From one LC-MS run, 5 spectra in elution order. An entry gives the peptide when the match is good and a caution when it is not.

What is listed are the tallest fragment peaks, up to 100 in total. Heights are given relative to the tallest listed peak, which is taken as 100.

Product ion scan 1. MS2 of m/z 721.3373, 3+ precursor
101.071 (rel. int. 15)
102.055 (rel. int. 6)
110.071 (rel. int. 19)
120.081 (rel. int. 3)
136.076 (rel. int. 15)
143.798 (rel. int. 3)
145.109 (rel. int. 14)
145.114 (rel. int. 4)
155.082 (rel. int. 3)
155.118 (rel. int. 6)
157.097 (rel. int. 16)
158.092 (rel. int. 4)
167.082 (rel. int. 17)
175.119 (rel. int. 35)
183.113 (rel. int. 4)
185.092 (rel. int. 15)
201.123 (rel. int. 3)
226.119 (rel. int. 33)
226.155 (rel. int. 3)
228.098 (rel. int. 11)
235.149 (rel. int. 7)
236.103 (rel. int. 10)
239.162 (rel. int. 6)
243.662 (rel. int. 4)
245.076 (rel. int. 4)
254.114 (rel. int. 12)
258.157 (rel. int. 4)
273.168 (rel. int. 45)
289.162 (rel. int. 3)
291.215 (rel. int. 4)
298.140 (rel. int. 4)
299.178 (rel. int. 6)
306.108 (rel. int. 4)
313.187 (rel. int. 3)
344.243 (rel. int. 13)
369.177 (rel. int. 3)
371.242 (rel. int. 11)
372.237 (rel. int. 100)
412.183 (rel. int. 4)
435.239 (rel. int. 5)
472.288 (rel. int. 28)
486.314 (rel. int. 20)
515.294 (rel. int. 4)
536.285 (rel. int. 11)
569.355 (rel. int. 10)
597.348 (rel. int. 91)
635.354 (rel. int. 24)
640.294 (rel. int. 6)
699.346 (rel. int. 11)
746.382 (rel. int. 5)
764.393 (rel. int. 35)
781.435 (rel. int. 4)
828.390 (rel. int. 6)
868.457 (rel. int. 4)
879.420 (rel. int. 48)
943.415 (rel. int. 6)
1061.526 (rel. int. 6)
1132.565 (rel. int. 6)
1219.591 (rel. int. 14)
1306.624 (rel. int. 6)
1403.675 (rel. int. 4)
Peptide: [iTRAQ4plex]-QVPQPSSAS[Phospho]LDEYTLM[Oxidation]R (more likely than not); else [iTRAQ4plex]-QVPQPSS[Phospho]ASLDEYTLM[Oxidation]R (less likely)
The fragments leave the site open.
Annotation, assuming the first: immonium Q = 101.071; immonium E = 102.055; immonium Y = 136.076; intact tag = 145.109; PS-CO internal = 157.097; y1-NH3 = 158.092; PS-H2O internal = 167.082; y1 = 175.119; PS internal = 185.092; PQ internal = 226.119; DE internal = 245.076; y2-CH4SO = 258.157; b1 = 273.168; a2 = 344.243; y3-CH4SO = 371.242; b2 = 372.237; y3 = 435.239; y4-CH4SO = 472.288; y4 = 536.285; a4 = 569.355; b4 = 597.348; y5-CH4SO = 635.354; y5 = 699.346; y6-CH4SO = 764.393; b6 = 781.435; y6 = 828.390; b7 = 868.457; y7-CH4SO = 879.420; y7 = 943.415; b10 = 1219.591

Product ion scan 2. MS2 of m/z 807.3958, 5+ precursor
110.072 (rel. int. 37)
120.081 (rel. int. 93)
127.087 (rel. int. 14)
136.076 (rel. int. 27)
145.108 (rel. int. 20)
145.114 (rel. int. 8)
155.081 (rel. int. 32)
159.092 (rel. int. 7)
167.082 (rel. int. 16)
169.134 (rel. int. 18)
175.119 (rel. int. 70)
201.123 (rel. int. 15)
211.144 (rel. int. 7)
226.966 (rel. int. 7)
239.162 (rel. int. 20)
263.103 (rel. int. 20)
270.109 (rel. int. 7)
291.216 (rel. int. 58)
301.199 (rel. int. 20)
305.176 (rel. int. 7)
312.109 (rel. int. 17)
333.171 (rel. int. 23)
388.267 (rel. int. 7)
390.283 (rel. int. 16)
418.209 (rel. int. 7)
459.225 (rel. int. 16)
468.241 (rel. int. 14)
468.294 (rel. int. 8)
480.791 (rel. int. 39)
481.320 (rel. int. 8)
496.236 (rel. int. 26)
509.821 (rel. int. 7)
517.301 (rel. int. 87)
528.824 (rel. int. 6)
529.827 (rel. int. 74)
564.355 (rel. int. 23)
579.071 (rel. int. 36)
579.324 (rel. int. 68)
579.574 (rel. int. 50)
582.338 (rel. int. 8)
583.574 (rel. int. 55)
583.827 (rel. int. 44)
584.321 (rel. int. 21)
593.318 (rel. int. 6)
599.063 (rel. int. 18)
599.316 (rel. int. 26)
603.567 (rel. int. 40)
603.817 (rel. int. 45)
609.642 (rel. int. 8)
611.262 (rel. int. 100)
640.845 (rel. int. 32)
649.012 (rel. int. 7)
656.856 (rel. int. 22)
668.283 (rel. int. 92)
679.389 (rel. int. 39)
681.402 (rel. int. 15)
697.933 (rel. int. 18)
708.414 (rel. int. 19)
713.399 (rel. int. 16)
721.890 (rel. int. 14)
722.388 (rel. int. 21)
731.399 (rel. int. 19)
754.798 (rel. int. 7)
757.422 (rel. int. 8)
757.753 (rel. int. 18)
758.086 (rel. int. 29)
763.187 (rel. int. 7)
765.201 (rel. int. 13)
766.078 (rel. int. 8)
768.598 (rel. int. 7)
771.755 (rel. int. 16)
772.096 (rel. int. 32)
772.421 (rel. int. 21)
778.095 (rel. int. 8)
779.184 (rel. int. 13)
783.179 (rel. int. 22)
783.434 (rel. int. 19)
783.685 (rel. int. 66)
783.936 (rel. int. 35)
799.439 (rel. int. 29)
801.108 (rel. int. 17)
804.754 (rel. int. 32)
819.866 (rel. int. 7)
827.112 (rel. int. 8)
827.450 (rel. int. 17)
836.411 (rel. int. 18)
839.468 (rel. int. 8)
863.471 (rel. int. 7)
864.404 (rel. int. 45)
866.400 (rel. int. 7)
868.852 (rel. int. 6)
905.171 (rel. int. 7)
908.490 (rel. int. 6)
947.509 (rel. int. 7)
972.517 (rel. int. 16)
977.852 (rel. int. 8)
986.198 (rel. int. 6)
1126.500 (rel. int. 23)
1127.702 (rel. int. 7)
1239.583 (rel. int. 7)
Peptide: [iTRAQ4plex]-GMYDGPVFDLTTT[Phospho]PK[iTRAQ4plex]GGTPAGSTRGS[Phospho]PTRPNPPVR (less likely); else [iTRAQ4plex]-GMYDGPVFDLTTT[Phospho]PK[iTRAQ4plex]GGT[Phospho]PAGSTRGSPTRPNPPVR (less likely); else [iTRAQ4plex]-GMYDGPVFDLTT[Phospho]TPK[iTRAQ4plex]GGTPAGSTRGS[Phospho]PTRPNPPVR (less likely); else [iTRAQ4plex]-GMYDGPVFDLT[Phospho]TTPK[iTRAQ4plex]GGTPAGSTRGS[Phospho]PTRPNPPVR (less likely)
The fragments leave the site open.
Annotation, assuming the first: immonium F = 120.081; immonium Y = 136.076; intact tag = 145.108; y1 = 175.119; DGP internal = 270.109; a2 = 305.176; b2 = 333.171; PVFD internal = 459.225; a3 = 468.241; y4 = 468.294; b3 = 496.236; y9++ = 517.301; y5 = 582.338; y17+++ = 609.642; b4 = 611.262; b5 = 668.283; y6 = 679.389; a7 = 836.411; b7 = 864.404; y20-H3PO4++ = 972.517; b9 = 1126.500; b10 = 1239.583

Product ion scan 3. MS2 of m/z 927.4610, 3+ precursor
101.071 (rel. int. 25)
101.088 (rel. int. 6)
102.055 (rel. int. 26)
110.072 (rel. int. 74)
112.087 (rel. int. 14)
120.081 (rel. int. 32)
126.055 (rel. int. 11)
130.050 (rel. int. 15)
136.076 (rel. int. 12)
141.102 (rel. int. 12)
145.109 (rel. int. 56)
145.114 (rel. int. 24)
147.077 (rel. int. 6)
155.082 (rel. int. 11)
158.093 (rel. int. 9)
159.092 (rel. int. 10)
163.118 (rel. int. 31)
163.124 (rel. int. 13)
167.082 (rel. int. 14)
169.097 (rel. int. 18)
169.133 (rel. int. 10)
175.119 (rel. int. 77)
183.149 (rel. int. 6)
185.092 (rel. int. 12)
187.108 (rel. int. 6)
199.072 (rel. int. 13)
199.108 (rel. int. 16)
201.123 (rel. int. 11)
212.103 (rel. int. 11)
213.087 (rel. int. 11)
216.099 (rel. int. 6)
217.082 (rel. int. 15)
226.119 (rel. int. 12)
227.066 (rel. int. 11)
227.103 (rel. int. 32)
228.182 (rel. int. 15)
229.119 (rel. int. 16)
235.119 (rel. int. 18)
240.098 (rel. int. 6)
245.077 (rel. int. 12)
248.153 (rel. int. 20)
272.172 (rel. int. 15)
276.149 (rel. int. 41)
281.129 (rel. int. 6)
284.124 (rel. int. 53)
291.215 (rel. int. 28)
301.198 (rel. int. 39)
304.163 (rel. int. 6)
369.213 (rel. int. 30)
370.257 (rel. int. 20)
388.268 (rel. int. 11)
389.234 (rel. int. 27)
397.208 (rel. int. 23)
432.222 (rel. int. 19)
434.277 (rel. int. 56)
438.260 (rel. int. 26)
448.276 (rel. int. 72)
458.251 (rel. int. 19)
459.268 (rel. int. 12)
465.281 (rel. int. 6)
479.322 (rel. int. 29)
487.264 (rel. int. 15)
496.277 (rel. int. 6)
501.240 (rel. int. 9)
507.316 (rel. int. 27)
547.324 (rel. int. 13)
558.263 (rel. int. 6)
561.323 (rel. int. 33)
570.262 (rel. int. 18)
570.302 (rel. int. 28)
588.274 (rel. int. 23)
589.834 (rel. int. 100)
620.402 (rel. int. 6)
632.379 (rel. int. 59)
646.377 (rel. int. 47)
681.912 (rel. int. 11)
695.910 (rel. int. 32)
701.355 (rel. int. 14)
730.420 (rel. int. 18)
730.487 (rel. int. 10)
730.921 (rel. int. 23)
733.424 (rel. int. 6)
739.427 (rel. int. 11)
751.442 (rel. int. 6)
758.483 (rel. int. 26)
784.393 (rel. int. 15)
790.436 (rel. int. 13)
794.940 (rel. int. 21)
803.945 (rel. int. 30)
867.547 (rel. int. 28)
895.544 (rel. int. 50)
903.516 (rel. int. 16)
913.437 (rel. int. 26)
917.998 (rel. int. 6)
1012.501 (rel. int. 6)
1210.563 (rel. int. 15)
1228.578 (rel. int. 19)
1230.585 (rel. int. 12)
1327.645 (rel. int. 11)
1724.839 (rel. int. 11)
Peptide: [iTRAQ4plex]-MLPK[iTRAQ4plex]HPEGIVSEVEM[Oxidation]LSS[Phospho]QER (highly likely); else [iTRAQ4plex]-MLPK[iTRAQ4plex]HPEGIVSEVEM[Oxidation]LS[Phospho]SQER (less likely)
The fragments leave the site open.
Annotation, assuming the first: immonium Q = 101.071; immonium E = 102.055; immonium H = 110.072; immonium R-NH3 = 112.087; intact tag = 145.109; y1-NH3 = 158.093; y1 = 175.119; a1 = 248.153; b1 = 276.149; PEG internal = 284.124; y2 = 304.163; b2 = 389.234; PEGI internal = 397.208; y3 = 432.222; b5++ = 448.276; PEGIV internal = 496.277; y4-H3PO4 = 501.240; PK[iTRAQ4plex]H internal = 507.316; b7++ = 561.323; y5-H3PO4 = 588.274; b8++ = 589.834; LPK[iTRAQ4plex]H internal = 620.402; b9++ = 646.377; b10++ = 695.910; y6-H3PO4 = 701.355; b11-H2O++ = 730.420; a4 = 730.487; b11-NH3++ = 730.921; b11++ = 739.427; b4 = 758.483; PK[iTRAQ4plex]HPEG internal = 790.436; b12-H2O++ = 794.940; b12++ = 803.945; a5 = 867.547; b5 = 895.544; b14++ = 917.998; b19-NH3++ = 1230.585

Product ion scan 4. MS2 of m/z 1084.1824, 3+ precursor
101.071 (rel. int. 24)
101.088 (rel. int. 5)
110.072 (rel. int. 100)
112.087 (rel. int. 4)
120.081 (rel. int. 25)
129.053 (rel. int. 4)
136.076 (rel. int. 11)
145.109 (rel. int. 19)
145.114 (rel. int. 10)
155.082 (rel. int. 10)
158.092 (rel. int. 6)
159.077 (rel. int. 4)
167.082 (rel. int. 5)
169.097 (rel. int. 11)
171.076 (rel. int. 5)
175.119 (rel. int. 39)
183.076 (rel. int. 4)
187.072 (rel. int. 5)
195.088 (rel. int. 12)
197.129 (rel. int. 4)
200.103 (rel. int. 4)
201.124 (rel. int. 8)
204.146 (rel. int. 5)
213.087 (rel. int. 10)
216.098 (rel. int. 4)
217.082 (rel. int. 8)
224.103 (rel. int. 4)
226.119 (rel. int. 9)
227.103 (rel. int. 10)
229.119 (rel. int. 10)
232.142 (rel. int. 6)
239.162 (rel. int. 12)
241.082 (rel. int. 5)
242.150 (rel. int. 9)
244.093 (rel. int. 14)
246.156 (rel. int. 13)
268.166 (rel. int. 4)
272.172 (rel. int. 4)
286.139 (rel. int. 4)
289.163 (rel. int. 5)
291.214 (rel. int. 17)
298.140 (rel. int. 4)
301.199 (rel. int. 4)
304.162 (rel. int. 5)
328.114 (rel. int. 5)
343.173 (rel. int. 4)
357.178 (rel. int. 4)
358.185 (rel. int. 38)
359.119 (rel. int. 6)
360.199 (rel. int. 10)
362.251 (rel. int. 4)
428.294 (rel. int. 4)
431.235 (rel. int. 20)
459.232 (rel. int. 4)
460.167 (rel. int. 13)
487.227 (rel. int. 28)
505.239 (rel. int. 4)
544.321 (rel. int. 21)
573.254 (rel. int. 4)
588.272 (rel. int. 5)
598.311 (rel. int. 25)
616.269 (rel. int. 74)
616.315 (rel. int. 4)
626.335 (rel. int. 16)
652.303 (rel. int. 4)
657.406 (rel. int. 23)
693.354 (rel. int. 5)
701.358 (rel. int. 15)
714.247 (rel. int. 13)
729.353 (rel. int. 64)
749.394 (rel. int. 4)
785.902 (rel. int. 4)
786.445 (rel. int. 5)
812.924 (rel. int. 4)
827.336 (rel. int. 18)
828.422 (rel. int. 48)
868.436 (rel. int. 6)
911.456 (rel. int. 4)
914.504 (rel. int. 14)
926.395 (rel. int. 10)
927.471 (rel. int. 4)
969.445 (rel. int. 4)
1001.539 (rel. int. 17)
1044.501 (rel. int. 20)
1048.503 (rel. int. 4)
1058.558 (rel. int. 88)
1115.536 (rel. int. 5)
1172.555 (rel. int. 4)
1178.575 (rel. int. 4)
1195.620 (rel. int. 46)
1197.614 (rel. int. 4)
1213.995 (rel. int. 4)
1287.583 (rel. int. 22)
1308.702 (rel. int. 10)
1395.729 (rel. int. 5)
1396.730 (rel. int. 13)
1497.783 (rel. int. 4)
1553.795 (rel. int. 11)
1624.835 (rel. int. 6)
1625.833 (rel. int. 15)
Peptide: [iTRAQ4plex]-SGS[Phospho]EEIVTDAGDLQAGTSLHGSQELLANAR (almost certain)
Annotation: immonium Q = 101.071; immonium H = 110.072; immonium R-NH3 = 112.087; intact tag = 145.109; y1-NH3 = 158.092; GT internal = 159.077; y1 = 175.119; DA internal = 187.072; HG internal = 195.088; QA internal = 200.103; VT internal = 201.124; a1 = 204.146; SQ internal = 216.098; TD internal = 217.082; DL internal = 229.119; b1 = 232.142; LQ internal = 242.150; DAG internal = 244.093; y2 = 246.156; GDL internal = 286.139; b2 = 289.163; y3-NH3 = 343.173; DLQ internal = 357.178; b3-H3PO4 = 358.185; DAGD internal = 359.119; y3 = 360.199; y4 = 431.235; b4-H3PO4 = 487.227; y5 = 544.321; y11++ = 598.311; b5-H3PO4 = 616.269; y6 = 657.406; b5 = 714.247; b6-H3PO4 = 729.353; y7 = 786.445; y16++ = 812.924; b6 = 827.336; b7-H3PO4 = 828.422; y17-NH3++ = 868.436; y8 = 914.504; b7 = 926.395; y9 = 1001.539; b9-H3PO4 = 1044.501; y10 = 1058.558; b10-H3PO4 = 1115.536; b11-H3PO4 = 1172.555; y11 = 1195.620; b12-H3PO4 = 1287.583; y12 = 1308.702; y13 = 1395.729; y15 = 1553.795; y16 = 1624.835

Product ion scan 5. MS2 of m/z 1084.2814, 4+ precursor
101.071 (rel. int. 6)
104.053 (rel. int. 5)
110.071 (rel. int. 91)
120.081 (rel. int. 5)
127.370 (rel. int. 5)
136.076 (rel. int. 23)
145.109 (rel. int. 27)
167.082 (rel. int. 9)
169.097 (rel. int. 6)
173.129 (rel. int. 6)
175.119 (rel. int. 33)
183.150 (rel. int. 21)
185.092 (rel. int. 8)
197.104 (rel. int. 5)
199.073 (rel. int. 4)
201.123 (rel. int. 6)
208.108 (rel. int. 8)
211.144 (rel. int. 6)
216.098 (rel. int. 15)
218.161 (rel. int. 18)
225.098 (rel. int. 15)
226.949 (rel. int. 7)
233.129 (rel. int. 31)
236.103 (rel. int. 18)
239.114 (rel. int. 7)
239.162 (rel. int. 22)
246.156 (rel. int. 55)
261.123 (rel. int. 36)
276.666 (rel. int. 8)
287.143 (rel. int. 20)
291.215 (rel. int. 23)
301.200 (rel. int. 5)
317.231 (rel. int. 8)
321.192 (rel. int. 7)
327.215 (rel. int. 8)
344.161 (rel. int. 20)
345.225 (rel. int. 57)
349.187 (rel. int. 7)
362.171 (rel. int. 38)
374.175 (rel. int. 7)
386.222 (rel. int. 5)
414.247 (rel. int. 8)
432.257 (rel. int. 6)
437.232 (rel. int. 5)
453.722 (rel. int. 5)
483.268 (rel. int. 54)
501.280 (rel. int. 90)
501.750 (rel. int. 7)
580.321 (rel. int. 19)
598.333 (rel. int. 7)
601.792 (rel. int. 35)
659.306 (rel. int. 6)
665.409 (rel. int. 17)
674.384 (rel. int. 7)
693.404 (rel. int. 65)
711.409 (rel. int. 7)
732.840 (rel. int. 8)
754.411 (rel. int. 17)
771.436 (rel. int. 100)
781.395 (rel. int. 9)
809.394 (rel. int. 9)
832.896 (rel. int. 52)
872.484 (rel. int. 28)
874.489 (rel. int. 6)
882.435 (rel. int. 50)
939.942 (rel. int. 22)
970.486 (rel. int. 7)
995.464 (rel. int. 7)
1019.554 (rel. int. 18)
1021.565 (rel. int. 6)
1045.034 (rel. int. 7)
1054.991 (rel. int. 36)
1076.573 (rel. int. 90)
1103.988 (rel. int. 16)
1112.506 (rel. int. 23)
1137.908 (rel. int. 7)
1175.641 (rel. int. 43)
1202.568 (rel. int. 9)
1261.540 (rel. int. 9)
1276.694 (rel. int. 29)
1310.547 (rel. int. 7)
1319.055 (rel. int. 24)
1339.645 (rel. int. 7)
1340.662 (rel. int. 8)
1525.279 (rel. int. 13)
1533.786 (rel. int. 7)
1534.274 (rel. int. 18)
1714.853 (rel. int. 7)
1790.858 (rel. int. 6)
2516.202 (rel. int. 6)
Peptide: [iTRAQ4plex]-TVSS[Phospho]PIPYTPS[Phospho]PSSSRPISPGLSYASHTVGFTPPTSLTR (less likely); else [iTRAQ4plex]-TVSS[Phospho]PIPYTPSPSSSRPIS[Phospho]PGLSYASHTVGFTPPTSLTR (less likely); else [iTRAQ4plex]-TVSS[Phospho]PIPYT[Phospho]PSPSSSRPISPGLSYASHTVGFTPPTSLTR (less likely); else [iTRAQ4plex]-TVSS[Phospho]PIPYTPSPSSS[Phospho]RPISPGLSYASHTVGFTPPTSLTR (less likely)
The fragments leave the site open.
Annotation, assuming the first: immonium H = 110.071; immonium F = 120.081; immonium Y = 136.076; intact tag = 145.109; PS-H2O internal = 167.082; IS-CO internal = 173.129; y1 = 175.119; PI-CO internal = 183.150; PS internal = 185.092; SH-CO internal = 197.104; IS internal = 201.123; PI internal = 211.144; a1 = 218.161; SH internal = 225.098; PY-CO internal = 233.129; HT internal = 239.114; b1 = 246.156; PY internal = 261.123; a2 = 317.231; b2-H2O = 327.215; PYT-H2O internal = 344.161; b2 = 345.225; PYT internal = 362.171; y7++ = 386.222; b3-H2O = 414.247; b3 = 432.257; b4-H3PO4 = 501.280; b5-H3PO4 = 598.333; y6 = 674.384; b6-H3PO4 = 711.409; y7-NH3 = 754.411; y7 = 771.436; a6 = 781.395; b6 = 809.394; y8 = 872.484; y9 = 1019.554; y20++ = 1045.034; y10 = 1076.573; y11 = 1175.641; y12 = 1276.694; y30-H3PO4++ = 1533.786

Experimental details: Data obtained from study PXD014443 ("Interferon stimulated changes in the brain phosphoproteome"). Derived from Mus musculus. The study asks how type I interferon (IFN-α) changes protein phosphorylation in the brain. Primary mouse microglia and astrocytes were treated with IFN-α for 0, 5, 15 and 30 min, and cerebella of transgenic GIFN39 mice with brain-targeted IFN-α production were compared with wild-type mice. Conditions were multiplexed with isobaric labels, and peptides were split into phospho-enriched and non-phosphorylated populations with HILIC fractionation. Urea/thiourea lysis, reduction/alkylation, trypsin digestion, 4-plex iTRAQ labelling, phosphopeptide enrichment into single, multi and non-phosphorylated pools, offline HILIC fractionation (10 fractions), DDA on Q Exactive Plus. Sample details: material: primary astrocytes; extract: singly phosphorylated peptides; fraction: 2. Proteins were digested with trypsin.